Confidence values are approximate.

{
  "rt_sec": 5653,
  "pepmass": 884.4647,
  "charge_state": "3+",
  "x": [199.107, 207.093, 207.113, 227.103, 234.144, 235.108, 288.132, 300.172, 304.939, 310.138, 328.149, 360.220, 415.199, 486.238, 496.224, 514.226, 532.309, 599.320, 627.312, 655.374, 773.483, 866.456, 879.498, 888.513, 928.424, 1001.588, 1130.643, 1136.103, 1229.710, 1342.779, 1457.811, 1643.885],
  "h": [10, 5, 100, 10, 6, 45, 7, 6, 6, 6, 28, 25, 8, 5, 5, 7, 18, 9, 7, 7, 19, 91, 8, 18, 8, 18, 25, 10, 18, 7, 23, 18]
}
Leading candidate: SFFPETWLWDIVELGK[Carboxymethyl]IGQLSK (35%); other (65%)
Neutral mass: 2650.372 Da
Fragment ions: y2 at 234.144, y5 at 532.309, y8 at 888.513, y9 at 1001.588, y10 at 1130.643, y11 at 1229.710, y12 at 1342.779, y13 at 1457.811, y14 at 1643.885, b2 at 235.108, a2 at 207.113, internal PE-CO at 199.107, internal PE at 227.103, internal TW at 288.132, internal WL at 300.172, internal PET-H2O at 310.138, internal PET at 328.149, internal LWD at 415.199, internal PETW at 514.226, internal PETWL at 627.312

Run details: Sample organism: Dreissena polymorpha. Digest: trypsin. Instrument of acquisition: Q Exactive HF.